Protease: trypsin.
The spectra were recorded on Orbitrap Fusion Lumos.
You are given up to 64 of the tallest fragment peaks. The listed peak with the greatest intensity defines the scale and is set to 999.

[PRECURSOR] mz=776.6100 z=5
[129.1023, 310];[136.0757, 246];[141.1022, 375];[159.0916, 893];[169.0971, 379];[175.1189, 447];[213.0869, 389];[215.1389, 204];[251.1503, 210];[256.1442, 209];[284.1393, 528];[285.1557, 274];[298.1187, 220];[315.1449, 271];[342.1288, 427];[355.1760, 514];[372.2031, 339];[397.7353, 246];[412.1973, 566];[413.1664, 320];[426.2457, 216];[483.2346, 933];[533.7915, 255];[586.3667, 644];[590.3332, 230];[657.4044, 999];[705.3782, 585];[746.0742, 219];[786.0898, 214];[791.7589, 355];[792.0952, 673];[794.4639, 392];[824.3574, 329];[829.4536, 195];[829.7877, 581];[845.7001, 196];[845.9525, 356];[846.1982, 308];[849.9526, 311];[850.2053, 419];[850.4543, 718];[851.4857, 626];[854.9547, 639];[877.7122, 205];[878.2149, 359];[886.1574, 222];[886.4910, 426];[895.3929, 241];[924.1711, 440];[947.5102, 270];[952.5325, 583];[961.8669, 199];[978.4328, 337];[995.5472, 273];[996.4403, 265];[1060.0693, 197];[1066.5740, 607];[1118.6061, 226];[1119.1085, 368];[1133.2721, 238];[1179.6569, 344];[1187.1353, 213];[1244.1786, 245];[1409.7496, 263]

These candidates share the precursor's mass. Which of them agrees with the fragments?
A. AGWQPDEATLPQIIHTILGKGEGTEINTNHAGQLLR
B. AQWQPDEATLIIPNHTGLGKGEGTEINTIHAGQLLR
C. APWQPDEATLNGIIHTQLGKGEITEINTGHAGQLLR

C, namely APWQPDEATLNGIIHTQLGKGEITEINTGHAGQLLR.

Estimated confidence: near certain
Assignments: 141.1022 a2, 159.0916 immonium W, 169.0971 b2, 175.1189 y1, 213.0869 PD internal, 215.1389 TL internal, 251.1503 IH internal, 256.1442 PW-28 internal, 284.1393 PW internal, 285.1557 LNG internal, 315.1449 WQ internal, 342.1288 PDE internal, 355.1760 b3, 397.7353 y7^2+, 412.1973 PWQ internal, 413.1664 PDEA internal, 426.2457 y8^2+, 483.2346 b4, 533.7915 y10^2+, 586.3667 y5, 590.3332 y11^2+, 657.4044 y6, 705.3782 y13^2+, 746.0742 y21^3+, 791.7589 y22^3+, 792.0952 y22^3+ isotope, 794.4639 y7, 824.3574 b7, 829.4536 y23^3+, 845.9525 y16-18^2+, 851.4857 y8, 854.9547 y16^2+, 886.1574 y25^3+, 886.4910 y25^3+ isotope, 895.3929 b8, 924.1711 y26^3+, 947.5102 y18^2+, 952.5325 y9, 961.8669 y27^3+, 978.4328 b9-18, 995.5472 y28^3+, 996.4403 b9, 1066.5740 y10, 1118.6061 y21^2+, 1119.1085 y21^2+ isotope, 1179.6569 y11, 1187.1353 y22^2+, 1409.7496 y13